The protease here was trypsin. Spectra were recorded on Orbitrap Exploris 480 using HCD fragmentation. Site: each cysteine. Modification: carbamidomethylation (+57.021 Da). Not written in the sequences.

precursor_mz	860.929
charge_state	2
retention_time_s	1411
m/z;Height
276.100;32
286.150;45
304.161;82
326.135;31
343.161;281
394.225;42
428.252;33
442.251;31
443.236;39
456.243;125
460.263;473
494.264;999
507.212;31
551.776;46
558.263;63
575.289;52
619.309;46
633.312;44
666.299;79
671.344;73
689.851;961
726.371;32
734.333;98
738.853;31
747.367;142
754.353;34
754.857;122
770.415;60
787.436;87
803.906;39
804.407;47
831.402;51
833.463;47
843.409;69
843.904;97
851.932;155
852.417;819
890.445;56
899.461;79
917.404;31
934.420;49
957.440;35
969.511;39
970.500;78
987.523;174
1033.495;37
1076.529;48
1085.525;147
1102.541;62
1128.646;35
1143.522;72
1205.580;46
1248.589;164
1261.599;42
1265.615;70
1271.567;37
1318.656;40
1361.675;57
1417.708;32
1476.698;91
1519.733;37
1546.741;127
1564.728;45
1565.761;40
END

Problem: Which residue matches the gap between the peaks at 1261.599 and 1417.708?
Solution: The interval measures 156.109 and matches arginine (R), residue mass 156.101.

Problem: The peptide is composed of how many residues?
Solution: 14 residues long.

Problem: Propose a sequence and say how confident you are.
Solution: NLDLYDAEVIDRER 99%

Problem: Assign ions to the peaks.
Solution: 494.264 is y8^2, 689.851 is y11^2, 852.417 is prec-NH3^2, 460.263 is y3, 343.161 is b3, 987.523 is y8, 1248.589 is y10-NH3, 851.932 is prec-H2O^2, 1085.525 is y9-NH3, 747.367 is y12^2, 1546.741 is b13, 456.243 is b4, 734.333 is b6, 1476.698 is y12-NH3, 787.436 is y6, 304.161 is y2, 899.461 is y7-NH3, 970.500 is y8-NH3, 671.344 is y5-NH3, 1265.615 is y10, 558.263 is y4-NH3, 1102.541 is y9, 770.415 is y6-NH3, 1361.675 is y11-NH3, 575.289 is y4, 934.420 is b8, 804.407 is y13^2 iso1, 619.309 is b5, 551.776 is y9^2, 286.150 is y2-H2O, 633.312 is y10^2, 1261.599 is b11, 443.236 is y3-NH3, 803.906 is y13^2, 969.511 is y8-H2O, 1033.495 is b9, 428.252 is a4, 1417.708 is b12, 326.135 is b3-NH3, 507.212 is int DLYD, 738.853 is y12-NH3^2, 442.251 is y3-H2O

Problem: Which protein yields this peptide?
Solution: Immunity MXAN-0049 protein domain-containing protein (MXAN_2099, Q1DAJ6), residues 50 to 63.

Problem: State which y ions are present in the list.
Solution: y2, y3, y4, y6, y8, y9, y10, y11, y12 and y13.

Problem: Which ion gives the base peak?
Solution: At m/z 494.264: y8^2, corresponding to the last 8 residues (AEVIDRER), charge 2+.

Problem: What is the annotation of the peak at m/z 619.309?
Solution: m/z: 619.309 | Ion: b5 | Description: the first 5 residues (NLDLY), charge 1+